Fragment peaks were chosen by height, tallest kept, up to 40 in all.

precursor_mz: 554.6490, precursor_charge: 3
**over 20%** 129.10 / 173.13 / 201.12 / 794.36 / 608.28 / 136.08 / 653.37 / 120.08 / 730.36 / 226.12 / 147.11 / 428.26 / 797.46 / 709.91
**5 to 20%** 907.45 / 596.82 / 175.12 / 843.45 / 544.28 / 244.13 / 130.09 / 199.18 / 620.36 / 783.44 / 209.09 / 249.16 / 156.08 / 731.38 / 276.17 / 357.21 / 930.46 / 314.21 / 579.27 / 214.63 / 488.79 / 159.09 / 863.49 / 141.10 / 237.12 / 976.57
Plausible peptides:
* DKILSEIDKTTISAK, confident, 99%
Formula: C72H128N18O26 | Precursor mass error: +0.3 ppm | Matched intensity: 42% | Bonds covered: 7 of 14 | Organism: Nasonia vitripennis | Residues the ladder does not order: D1-K2, S5-E6, D8-K9, T10-A14
Fragment ions: 129.10 y1-H2O, 130.09 y1-NH3, 147.11 y1, 201.12 y2-NH3, 226.12 b2-H2O, 244.13 b2, 314.21 ILS internal, 357.21 b3, 488.79 y9(2+), 596.82 y11(2+), 620.36 y6, 653.37 y12(2+), 709.91 y13(2+), 863.49 y8, 976.57 y9

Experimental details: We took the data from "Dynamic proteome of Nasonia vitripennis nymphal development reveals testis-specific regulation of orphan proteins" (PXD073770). Organism(s): Nasonia vitripennis. Protease: trypsin. Measured on Q Exactive HF.